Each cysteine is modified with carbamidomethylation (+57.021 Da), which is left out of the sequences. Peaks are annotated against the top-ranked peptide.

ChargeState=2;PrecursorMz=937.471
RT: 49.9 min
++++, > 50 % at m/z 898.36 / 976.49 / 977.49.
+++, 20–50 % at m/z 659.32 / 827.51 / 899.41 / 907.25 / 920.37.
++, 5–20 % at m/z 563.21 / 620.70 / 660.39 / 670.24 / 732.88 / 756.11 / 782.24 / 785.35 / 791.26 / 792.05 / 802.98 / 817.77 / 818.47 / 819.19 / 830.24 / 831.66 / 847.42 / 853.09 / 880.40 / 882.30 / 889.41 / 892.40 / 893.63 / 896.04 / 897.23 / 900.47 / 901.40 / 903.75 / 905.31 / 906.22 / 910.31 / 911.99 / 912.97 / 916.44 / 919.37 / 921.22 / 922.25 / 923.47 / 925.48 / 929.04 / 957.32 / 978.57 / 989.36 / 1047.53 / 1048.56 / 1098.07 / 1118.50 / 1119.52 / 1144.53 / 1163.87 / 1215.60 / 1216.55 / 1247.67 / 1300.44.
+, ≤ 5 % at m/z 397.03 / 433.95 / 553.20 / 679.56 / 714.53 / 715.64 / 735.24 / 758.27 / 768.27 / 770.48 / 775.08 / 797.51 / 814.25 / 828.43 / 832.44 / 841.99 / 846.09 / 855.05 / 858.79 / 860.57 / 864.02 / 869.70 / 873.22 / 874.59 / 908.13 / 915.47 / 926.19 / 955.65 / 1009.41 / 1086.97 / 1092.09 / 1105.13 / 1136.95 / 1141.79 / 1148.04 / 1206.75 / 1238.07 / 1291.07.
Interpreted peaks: y6 = 659.32, b8 = 827.51, b8+i = 828.43, b9-H2O = 880.40, b9 = 898.36, b9+i = 899.41, y9 = 976.49, y9+i = 977.49, y10 = 1047.53, y10+i = 1048.56, y11 = 1118.50, y11+i = 1119.52, b12 = 1215.60, b12+i = 1216.55, y12 = 1247.67
Best hit: VLDGELEAAPGYPQSTAR 90%
Modifications: none
Elemental formula: C81H128N22O29
Matched intensity: 41%
Backbone bonds with an ion: 5 of 17
Protein match: Matrix metalloproteinase-17 (Mmp17, Q9R0S3)
Residues: 505-522
Order not shown by the fragments: V1-L6, P10-Y12, P13-R18

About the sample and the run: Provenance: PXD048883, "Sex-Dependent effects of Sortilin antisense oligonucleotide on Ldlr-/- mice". The biological material was derived from Mus musculus. Sample conditions: material: aortic arch; genotype: Ldlr knockout; medium: high-fat diet; time: 15 weeks of treatment; treatment: control antisense oligonucleotide (ASO-CT). Digestion of the proteins employed trypsin. The spectra come from Orbitrap Fusion Lumos, and fragmentation was by CID. Fragment tolerance: 0.5 m/z.